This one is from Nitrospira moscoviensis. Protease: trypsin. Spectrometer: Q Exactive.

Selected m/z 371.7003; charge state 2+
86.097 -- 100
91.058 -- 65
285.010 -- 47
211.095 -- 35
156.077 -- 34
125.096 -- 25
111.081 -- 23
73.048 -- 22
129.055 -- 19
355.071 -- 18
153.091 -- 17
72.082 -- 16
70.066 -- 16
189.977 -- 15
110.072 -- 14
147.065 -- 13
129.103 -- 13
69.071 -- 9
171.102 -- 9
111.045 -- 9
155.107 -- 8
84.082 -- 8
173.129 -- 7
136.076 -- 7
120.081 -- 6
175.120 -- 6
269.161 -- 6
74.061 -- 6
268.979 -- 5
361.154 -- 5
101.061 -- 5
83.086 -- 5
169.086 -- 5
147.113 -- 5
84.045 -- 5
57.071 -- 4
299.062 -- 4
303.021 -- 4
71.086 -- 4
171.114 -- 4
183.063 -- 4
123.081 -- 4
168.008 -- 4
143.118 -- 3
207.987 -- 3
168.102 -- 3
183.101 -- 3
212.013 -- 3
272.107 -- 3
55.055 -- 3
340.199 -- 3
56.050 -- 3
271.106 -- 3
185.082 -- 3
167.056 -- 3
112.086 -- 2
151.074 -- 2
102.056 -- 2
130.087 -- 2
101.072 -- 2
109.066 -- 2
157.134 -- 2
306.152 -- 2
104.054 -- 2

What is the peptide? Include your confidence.
* IGTMAIH [high, 90%]

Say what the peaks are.
156.077: y1+, 269.161: y2+, 340.199: y3+, 171.114: b2+, 306.152: y6-H2O++, 143.118: a2+, 361.154: internal GTMA, 74.061: immonium T, 86.097: immonium L/I, 104.054: immonium M, 110.072: immonium H